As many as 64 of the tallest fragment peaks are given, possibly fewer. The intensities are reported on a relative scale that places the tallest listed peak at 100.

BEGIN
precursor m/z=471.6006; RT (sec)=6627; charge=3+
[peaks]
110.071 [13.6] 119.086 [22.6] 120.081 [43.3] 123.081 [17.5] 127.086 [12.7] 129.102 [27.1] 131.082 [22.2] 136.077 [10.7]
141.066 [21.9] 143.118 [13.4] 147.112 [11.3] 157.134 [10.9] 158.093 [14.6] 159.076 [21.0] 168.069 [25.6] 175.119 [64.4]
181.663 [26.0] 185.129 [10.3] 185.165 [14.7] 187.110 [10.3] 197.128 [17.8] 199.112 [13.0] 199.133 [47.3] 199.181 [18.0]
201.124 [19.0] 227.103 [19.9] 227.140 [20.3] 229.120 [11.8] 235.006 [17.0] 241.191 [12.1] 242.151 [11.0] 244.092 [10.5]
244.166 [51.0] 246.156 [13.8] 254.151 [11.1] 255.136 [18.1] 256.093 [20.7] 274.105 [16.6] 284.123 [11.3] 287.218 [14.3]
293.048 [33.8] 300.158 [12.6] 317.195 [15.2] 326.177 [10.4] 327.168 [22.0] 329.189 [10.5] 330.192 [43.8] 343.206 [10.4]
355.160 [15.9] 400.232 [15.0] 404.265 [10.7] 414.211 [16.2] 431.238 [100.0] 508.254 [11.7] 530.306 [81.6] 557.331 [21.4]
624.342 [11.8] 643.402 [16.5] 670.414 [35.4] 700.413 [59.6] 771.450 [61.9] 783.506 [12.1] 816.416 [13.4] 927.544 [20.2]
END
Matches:
1) ADSVLGVAGLVNAAR	99%
Chemical formula: C60H105N19O20
Mass error: +1.2 ppm
Matched intensity: 38%
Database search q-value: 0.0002
Protein's organism: Mycobacterium tuberculosis
Residues the ladder does not order: A1-S3, V4-L5, G6-V7, G9-L10
Peak identities:
158.093	y1-NH3
159.076	a2
175.119	y1
242.151	int AGL
246.156	y2
256.093	b3-H2O
274.105	b3
317.195	y3
355.160	b4-H2O
414.211	y4-NH3
431.238	y4
530.306	y5
624.342	b7-H2O
700.413	y7
771.450	y8
927.544	y10

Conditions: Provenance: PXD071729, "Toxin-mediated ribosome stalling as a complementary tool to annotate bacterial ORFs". This sample is of Mycobacterium tuberculosis H37Rv origin. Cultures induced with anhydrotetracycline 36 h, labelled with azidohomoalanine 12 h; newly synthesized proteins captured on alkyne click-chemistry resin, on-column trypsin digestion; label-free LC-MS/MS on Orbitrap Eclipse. The sample was digested using trypsin. Instrument for these spectra: Orbitrap Eclipse.